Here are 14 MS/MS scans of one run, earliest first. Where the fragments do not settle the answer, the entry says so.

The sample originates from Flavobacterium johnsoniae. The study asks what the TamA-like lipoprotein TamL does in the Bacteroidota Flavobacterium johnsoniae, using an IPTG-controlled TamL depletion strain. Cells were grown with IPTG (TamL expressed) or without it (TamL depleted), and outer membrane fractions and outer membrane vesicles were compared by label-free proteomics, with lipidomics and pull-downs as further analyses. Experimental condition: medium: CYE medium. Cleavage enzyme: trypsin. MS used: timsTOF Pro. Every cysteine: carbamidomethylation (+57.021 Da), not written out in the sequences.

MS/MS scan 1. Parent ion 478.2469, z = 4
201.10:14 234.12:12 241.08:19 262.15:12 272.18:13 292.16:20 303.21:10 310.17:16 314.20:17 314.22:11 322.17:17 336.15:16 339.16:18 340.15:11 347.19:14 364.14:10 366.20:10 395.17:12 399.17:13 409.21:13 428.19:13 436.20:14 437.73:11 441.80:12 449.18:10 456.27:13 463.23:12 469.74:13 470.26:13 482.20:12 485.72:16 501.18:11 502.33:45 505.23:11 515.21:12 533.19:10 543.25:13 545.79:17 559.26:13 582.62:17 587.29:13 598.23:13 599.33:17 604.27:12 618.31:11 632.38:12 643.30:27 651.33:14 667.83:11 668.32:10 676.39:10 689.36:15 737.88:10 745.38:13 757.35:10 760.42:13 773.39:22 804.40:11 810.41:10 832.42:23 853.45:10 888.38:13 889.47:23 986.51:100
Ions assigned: {"y3-H2O": 314.22, "y5": 502.33, "y11-H2O++": 599.33, "y13-H2O++": 737.88, "y7": 760.42, "y15++": 832.42, "y8": 889.47, "y9": 986.51}
Candidate: FVGNNYKTPEEEGLKGK
P(correct): 90%
Not ruled out: none in contention
Matched intensity: 25%; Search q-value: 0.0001

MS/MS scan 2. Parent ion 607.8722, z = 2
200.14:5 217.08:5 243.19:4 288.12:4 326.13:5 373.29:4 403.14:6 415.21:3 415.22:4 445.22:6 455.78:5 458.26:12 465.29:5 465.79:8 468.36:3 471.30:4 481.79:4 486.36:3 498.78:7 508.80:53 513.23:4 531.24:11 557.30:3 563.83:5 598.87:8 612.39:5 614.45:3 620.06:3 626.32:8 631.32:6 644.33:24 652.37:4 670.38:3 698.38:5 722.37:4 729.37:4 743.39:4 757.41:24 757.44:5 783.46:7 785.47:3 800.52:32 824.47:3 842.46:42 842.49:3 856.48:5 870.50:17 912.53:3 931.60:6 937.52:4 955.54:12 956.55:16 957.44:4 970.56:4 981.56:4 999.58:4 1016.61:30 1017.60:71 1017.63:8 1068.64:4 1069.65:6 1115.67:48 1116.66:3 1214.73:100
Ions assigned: {"internal-SEA": 288.12, "y3": 373.29, "b4": 415.22, "y8++": 465.29, "y4-H2O": 468.36, "y4": 486.36, "y9++": 508.80, "precursor-H2O++": 598.87, "y5": 614.45, "b7": 729.37, "y7": 800.52, "b8": 842.46, "y8-NH3": 912.53, "b9-H2O": 937.52, "b9": 955.54, "y9-NH3": 999.58, "y9": 1016.61, "b10": 1068.64, "y10": 1115.67, "precursor": 1214.73}
Candidate: VVSEADKILIK
P(correct): 99%
Not ruled out: none in contention
Matched intensity: 51%; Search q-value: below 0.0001; Organism: Flavobacterium johnsoniae

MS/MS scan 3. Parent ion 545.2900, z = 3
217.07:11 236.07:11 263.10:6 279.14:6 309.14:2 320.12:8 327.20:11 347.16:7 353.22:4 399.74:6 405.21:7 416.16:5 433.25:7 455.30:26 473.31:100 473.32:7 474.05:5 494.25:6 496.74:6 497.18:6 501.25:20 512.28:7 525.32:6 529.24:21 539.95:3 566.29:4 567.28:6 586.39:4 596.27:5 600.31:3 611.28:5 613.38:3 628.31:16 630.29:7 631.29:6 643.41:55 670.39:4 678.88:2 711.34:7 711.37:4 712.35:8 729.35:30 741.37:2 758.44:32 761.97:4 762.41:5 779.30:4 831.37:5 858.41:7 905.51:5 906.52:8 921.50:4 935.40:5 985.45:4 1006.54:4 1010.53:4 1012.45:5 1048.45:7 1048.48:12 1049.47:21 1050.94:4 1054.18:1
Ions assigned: {"internal-FD": 263.10, "internal-FDG": 320.12, "internal-PTK": 327.20, "b3": 416.16, "y4-H2O": 455.30, "y4": 473.31, "b4": 529.24, "y5": 586.39, "a5": 600.31, "b5": 628.31, "y6": 643.41, "b6-H2O": 711.34, "b6": 729.35, "y7": 758.44, "b7-H2O": 858.41, "y8": 905.51, "y9": 1006.54, "b9": 1048.48}
Candidate: YDHLVTFDGLPTKK
P(correct): 99%
Not ruled out: none in contention
Matched intensity: 57%; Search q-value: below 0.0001; Organism: Flavobacterium johnsoniae

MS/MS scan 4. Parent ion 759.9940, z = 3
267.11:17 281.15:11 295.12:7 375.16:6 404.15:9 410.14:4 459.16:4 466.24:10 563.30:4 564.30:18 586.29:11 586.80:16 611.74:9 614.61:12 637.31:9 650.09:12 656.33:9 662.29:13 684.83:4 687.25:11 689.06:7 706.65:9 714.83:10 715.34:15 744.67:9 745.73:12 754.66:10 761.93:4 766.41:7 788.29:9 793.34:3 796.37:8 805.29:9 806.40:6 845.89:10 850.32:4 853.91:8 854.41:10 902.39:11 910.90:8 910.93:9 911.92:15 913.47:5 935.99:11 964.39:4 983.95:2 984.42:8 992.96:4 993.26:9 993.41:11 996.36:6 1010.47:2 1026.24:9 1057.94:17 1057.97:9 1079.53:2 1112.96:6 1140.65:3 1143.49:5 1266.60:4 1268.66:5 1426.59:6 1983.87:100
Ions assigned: {"a2": 267.11, "b2": 295.12, "internal-MYD": 410.14, "y4": 466.24, "y5": 563.30, "b5": 687.25, "y13++": 714.83, "y7": 793.34, "y14++": 796.37, "b6": 850.32, "y16-NH3++": 902.39, "y16++": 910.90, "b7-NH3": 996.36, "y18++": 1057.97, "y10": 1079.53, "y17": 1983.87}
Candidate: YMYDNYYSVGTKDDPYAGR
P(correct): 99%
Not ruled out: none in contention
Matched intensity: 35%; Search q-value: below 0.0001

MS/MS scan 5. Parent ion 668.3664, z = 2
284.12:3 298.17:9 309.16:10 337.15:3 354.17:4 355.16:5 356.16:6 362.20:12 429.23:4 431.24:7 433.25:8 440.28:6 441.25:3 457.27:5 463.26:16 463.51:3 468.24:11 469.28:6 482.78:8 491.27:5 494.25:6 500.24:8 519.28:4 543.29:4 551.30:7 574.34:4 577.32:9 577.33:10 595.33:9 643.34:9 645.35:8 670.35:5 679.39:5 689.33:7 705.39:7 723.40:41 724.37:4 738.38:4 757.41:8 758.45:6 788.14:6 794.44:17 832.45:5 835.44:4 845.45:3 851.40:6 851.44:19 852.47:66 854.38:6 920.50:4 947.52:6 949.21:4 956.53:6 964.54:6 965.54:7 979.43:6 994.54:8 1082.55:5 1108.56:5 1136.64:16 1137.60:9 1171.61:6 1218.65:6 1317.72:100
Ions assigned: {"b3-NH3": 284.12, "b4-H2O": 354.17, "b4-NH3": 355.16, "y3": 362.20, "internal-AFIT": 433.25, "y4": 463.26, "b5-NH3": 468.24, "y9++": 482.78, "b7-H2O": 595.33, "y6-H2O": 705.39, "y6": 723.40, "y7": 794.44, "y9-NH3": 947.52, "b10-H2O": 956.53, "y9": 964.54, "y11": 1136.64, "b12-H2O": 1171.61}
Candidate: QATALGAFITSQK
P(correct): 99%
Not ruled out: none in contention
Matched intensity: 29%; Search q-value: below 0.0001

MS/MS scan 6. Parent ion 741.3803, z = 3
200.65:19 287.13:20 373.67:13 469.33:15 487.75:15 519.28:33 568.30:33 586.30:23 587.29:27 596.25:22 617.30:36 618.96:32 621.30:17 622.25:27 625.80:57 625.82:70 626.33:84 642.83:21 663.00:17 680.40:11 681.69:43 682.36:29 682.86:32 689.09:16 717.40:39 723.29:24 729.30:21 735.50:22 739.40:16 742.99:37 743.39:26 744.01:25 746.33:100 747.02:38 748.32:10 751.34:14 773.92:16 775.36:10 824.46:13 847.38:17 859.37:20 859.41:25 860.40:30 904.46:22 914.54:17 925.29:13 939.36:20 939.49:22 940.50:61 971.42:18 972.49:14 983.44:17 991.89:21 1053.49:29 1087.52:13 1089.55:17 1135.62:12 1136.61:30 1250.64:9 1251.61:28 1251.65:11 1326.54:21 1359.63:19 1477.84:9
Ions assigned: {"y7++": 373.67, "b11++": 568.30, "y6": 586.30, "b12-NH3++": 617.30, "b12++": 625.82, "b6": 680.40, "b13++": 682.36, "b13++ 13C": 682.86, "y7-NH3": 729.30, "y7": 746.33, "b8": 824.46, "y8": 859.41, "b17++": 904.46, "b9": 939.49, "y9": 972.49, "y10": 1087.52, "b11": 1135.62, "b12": 1250.64, "b12 13C": 1251.65}
Candidate: VVIRPDSGDPVDIICGNPNGK
P(correct): 90%
Not ruled out: none in contention
Matched intensity: 31%; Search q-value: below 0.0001

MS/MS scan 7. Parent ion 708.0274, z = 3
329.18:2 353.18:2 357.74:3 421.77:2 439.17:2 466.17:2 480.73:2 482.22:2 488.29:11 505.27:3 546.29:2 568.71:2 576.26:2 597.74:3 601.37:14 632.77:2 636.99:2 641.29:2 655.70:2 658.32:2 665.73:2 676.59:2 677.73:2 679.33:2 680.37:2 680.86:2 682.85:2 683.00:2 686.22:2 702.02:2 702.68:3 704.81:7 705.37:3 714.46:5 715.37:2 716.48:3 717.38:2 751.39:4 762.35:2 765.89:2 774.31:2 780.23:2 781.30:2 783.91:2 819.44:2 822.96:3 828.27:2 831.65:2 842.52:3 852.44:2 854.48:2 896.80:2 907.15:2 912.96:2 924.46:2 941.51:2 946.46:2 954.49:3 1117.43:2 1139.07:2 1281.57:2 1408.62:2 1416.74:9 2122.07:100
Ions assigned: {"b3": 329.18, "y6++": 357.74, "y7++": 421.77, "y4": 488.29, "b9++": 576.26, "y5": 601.37, "precursor-H2O+++": 702.02, "b11++": 704.81, "y6": 714.46, "y7": 842.52, "y15++": 954.49, "b11": 1408.62, "precursor": 2122.07}
Candidate: TLNDMRQEYEQLIAKNR
P(correct): 90%
Not ruled out: none in contention
Matched intensity: 58%; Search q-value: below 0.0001; Organism: Homo sapiens

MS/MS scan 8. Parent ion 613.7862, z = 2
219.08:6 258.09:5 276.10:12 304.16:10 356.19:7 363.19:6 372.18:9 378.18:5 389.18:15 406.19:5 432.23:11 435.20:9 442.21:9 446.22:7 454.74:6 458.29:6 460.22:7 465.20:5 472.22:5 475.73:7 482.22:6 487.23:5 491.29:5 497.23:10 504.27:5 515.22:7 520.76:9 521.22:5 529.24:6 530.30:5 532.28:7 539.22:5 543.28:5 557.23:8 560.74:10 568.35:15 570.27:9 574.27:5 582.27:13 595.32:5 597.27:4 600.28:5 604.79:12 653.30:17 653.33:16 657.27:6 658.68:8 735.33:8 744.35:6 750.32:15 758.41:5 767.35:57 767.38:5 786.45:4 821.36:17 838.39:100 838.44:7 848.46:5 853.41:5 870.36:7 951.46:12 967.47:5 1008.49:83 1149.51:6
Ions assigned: {"b2": 219.08, "b3-H2O": 258.09, "b3": 276.10, "y2": 304.16, "internal-GLAN": 356.19, "b4": 389.18, "y3": 435.20, "b5-H2O": 442.21, "b5": 460.22, "b6-NH3": 557.23, "y10++": 570.27, "b6": 574.27, "y4": 582.27, "precursor-H2O++": 604.79, "y5": 653.30, "y6-NH3": 750.32, "y6": 767.35, "y7-NH3": 821.36, "y7": 838.39, "y8": 951.46, "y9": 1008.49}
Candidate: SMGLANAFMER
P(correct): 99%
Not ruled out: none in contention
Matched intensity: 60%; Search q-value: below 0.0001; Organism: Flavobacterium johnsoniae

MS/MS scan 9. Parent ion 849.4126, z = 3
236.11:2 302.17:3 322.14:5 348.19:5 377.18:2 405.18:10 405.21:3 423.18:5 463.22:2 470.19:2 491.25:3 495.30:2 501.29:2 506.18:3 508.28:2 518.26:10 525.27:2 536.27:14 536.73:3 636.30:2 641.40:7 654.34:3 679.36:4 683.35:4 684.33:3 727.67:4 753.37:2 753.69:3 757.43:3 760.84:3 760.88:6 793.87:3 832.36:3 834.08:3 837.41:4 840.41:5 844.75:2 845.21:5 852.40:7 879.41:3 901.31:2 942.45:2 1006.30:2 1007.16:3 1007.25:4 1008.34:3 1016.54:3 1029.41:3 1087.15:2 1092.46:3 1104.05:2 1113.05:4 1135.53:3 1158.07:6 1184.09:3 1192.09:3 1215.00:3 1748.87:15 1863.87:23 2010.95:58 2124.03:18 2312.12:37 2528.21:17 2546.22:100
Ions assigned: {"b3": 322.14, "b4-H2O": 405.18, "b4": 423.18, "b5-H2O": 518.26, "b5": 536.27, "y6": 641.40, "b6": 683.35, "y21-H2O++": 1104.05, "y21++": 1113.05, "y23++": 1192.09, "y17": 1748.87, "y18": 1863.87, "y19": 2010.95, "y20": 2124.03, "y22": 2312.12, "precursor": 2546.22}
Candidate: YASTIFDAGTYRGTGNDDPNGLLK
P(correct): 90%
Not ruled out: none in contention
Matched intensity: 66%; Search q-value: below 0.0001; Organism: Flavobacterium johnsoniae

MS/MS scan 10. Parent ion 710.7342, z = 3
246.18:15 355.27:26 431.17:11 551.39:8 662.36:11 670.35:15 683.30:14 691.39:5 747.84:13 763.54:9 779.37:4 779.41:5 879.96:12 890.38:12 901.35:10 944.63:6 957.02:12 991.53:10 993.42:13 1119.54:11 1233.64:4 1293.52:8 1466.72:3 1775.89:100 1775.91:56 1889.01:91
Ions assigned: {"y2": 246.18, "b3": 355.27, "b5": 551.39, "b7": 763.54, "y16-NH3++": 879.96, "y13": 1466.72, "y16": 1775.91, "y17": 1889.01}
Candidate: IKIPVLVIHDNDDPEVSVK
P(correct): 90%
Not ruled out: none in contention
Matched intensity: 45%; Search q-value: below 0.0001; Organism: Flavobacterium johnsoniae

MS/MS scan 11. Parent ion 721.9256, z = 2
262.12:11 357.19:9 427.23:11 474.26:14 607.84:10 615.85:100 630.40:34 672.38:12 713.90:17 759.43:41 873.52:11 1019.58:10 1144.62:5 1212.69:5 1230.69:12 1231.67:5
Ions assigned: {"y10++": 615.85, "y5": 630.40, "y11++": 672.38, "y6": 759.43, "y8": 1019.58, "y10-H2O": 1212.69, "y10": 1230.69}
Candidate: VIPNFIELDKVR
P(correct): 90%
Not ruled out: none in contention
Matched intensity: 70%; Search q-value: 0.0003; Organism: Flavobacterium johnsoniae

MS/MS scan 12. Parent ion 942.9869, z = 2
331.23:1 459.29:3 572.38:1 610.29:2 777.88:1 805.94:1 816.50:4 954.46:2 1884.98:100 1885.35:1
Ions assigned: {"y3": 331.23, "y5": 459.29, "y6": 572.38, "b5": 610.29, "b14++": 777.88, "y8": 816.50, "b8": 954.46, "precursor": 1884.98}
Candidate: YLGEFKSEDMILGALAK
P(correct): 90%
Not ruled out: none in contention
Matched intensity: 98%; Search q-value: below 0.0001; Organism: Flavobacterium johnsoniae

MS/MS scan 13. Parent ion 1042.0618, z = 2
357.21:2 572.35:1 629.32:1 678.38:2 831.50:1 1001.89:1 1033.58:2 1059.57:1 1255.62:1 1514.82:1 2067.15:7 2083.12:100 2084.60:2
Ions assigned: {"y6": 678.38, "precursor": 2083.12}
Candidate: TILDKPFTFDINPAYSLK
P(correct): 60%
Not ruled out: something unlisted, 40%

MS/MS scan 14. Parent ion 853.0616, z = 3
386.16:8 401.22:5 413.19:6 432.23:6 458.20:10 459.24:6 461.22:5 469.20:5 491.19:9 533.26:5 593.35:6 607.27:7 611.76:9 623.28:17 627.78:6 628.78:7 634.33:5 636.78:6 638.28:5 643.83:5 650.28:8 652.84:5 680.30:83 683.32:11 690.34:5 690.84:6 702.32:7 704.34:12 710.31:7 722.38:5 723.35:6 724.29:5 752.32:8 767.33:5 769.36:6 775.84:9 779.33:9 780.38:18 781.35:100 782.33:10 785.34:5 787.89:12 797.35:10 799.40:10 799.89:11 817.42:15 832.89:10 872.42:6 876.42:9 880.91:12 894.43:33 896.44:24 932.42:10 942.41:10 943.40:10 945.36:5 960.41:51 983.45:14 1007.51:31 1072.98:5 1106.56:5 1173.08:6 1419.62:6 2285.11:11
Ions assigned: {"b5-H2O": 469.20, "y6": 623.28, "b6": 650.28, "y7": 680.30, "internal-PQSFMI": 704.34, "b7-H2O": 779.33, "y8": 781.35, "b7": 797.35, "y15++": 799.40, "y15++ 13C": 799.89, "y9-H2O": 876.42, "y16++": 880.91, "y9": 894.43, "a8": 932.42, "b8-H2O": 942.41, "b8": 960.41, "y10": 1007.51, "b12": 1419.62}
Candidate: VGNDTYFYPQSFMILTGSNMSGK
P(correct): 90%
Not ruled out: none in contention
Matched intensity: 54%; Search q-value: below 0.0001; Organism: Flavobacterium johnsoniae